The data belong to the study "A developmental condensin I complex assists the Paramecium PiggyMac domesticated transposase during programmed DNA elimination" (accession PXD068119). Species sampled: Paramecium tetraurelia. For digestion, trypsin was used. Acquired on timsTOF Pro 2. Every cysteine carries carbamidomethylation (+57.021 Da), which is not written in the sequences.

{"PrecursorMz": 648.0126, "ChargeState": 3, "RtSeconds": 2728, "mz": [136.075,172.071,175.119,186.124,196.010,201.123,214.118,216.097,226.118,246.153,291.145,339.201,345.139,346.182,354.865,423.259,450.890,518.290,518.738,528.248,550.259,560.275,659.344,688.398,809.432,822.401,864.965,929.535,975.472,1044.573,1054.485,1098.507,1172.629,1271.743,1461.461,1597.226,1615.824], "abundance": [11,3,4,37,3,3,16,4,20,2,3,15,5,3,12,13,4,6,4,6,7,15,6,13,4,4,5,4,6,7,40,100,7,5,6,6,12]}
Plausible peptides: {"NVISQEVQDQIAVQDKK": "90%"}
Monoisotopic mass: 1941.0167 Da
Precursor mass error: -0.4 ppm
Matched intensity: 27%
Backbone bonds with an ion: 7 of 16
Neutral mass: 1941.016 Da
Fragment matches: [(186.124, "a2"), (214.118, "b2"), (345.139, "internal SQE"), (518.290, "y4"), (688.398, "y6"), (864.965, "y15^2"), (929.535, "y8"), (1044.573, "y9"), (1172.629, "y10"), (1615.824, "y14")]